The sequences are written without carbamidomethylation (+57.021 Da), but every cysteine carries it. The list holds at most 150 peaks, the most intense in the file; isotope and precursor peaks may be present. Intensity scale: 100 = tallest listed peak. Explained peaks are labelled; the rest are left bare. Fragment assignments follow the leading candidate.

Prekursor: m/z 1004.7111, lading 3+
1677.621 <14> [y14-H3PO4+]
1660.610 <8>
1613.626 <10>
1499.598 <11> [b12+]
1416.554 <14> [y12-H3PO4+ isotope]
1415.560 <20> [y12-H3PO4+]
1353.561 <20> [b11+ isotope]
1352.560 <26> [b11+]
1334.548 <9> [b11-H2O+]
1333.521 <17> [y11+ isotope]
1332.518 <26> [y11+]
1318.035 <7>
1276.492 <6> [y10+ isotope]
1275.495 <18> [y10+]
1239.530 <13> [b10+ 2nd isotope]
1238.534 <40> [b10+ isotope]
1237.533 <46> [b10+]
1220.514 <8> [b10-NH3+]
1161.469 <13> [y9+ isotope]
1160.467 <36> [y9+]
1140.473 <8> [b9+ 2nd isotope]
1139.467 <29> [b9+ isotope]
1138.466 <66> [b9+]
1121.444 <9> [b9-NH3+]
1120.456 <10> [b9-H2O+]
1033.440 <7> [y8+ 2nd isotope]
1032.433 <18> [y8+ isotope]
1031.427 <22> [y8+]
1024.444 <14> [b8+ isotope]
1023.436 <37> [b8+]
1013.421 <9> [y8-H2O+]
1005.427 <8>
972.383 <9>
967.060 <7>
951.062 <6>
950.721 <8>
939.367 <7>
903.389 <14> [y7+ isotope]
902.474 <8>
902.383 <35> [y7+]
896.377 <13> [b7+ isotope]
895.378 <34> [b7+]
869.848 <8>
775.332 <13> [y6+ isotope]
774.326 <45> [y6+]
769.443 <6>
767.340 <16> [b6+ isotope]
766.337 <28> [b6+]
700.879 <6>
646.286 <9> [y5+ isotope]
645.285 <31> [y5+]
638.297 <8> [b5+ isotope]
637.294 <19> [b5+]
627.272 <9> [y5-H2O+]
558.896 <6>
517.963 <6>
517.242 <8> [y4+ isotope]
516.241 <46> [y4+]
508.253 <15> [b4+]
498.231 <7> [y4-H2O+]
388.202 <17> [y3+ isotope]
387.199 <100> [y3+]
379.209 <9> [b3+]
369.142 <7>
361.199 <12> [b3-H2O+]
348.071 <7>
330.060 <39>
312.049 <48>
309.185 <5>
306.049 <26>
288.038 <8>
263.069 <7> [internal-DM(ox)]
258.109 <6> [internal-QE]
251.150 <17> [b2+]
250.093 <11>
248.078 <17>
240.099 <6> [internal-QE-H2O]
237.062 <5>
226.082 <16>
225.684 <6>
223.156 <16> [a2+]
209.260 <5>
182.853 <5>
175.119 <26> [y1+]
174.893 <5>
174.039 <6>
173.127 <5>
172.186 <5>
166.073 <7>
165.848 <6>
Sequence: HIQEEEEQDVDM(ox)T(ph)GDEEQEEEPDR (99%)
Mods: oxidation on M12 and phosphorylation on T13
Monoisotopic mass: 3011.1135 Da
Mass error: -0.7 ppm
Intensity explained: 76%
Observed mass: 3011.111 Da
Order not shown by the fragments: H1-I2, P22-D23

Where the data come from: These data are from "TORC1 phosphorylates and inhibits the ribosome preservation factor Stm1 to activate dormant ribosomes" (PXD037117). Organisms in this study: Saccharomyces cerevisiae and Homo sapiens. Experimental condition: extract: phosphopeptides (Fe(III)-IMAC enrichment). Instrument: Orbitrap Fusion Lumos.